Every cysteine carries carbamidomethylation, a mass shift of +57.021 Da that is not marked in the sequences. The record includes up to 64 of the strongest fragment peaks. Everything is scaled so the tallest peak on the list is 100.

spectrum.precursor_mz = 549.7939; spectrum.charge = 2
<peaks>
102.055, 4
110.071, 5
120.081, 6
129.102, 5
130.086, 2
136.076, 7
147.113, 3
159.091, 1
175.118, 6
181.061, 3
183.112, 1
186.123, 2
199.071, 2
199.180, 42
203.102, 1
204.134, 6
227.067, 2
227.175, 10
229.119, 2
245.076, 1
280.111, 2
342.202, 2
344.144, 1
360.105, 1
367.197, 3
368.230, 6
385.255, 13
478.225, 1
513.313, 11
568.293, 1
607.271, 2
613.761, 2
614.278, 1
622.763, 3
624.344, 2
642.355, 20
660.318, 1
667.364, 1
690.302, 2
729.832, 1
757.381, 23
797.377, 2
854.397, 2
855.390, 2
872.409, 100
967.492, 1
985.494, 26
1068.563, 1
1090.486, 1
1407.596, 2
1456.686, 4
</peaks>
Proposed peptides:
1. LLDDEQPLR [99%]
Modified residues: none
Formula: C47H79N13O17
Mass error: +1.4 ppm
Share of listed intensity explained: 78%
Bond coverage: 7 of 8
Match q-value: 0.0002
Observed mass: 1097.573 Da
Fragment annotation:
- 102.06: imm. E
- 175.12: y(1)
- 199.18: a(2)
- 227.07: int DE-H2O
- 227.18: b(2)
- 229.12: int LD
- 245.08: int DE
- 342.20: b(3)
- 344.14: int LDD
- 360.11: int DDE
- 368.23: y(3)-NH3
- 385.26: y(3)
- 513.31: y(4)
- 624.34: y(5)-H2O
- 642.36: y(5)
- 757.38: y(6)
- 854.40: y(7)-H2O
- 855.39: y(7)-NH3
- 872.41: y(7)
- 985.49: y(8)

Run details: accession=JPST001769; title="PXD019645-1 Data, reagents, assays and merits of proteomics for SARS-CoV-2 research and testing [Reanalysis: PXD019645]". The digestion used trypsin. Mass spectrometer used: Orbitrap Fusion Lumos.